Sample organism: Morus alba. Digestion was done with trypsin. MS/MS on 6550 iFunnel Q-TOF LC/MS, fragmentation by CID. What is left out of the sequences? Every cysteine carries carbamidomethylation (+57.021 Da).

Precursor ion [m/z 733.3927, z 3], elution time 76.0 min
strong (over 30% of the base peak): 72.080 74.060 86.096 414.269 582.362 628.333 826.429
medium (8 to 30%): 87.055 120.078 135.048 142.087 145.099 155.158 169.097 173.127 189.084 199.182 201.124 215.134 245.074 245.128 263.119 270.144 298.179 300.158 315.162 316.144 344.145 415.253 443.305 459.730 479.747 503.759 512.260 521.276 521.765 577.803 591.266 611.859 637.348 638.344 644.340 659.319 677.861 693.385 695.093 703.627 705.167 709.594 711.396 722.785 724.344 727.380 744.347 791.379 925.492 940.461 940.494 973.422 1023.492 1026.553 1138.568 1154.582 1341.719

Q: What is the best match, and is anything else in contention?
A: VDTNSNLLTTITVDEPAPGLK (0.99)

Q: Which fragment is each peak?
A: 72.080 (immonium V), 74.060 (y1^2), 86.096 (immonium L/I), 87.055 (immonium N), 315.162 (SNL internal), 316.144 (b3), 344.145 (VDE internal), 414.269 (y4), 415.253 (TITV internal), 582.362 (y6), 693.385 (y7-18), 711.396 (y7), 727.380 (precursor-18^3), 744.347 (b7), 826.429 (y8), 925.492 (y9), 940.461 (b9-18), 1026.553 (y10), 1154.582 (b11-18), 1341.719 (y13)

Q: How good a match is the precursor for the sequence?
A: The error is +3.9 ppm relative to the theoretical m/z of 733.3899.

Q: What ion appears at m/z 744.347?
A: That peak, m/z 744.347, is b7: the first 7 residues (VDTNSNL), charge 1+.

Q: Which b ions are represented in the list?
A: b3 and b7.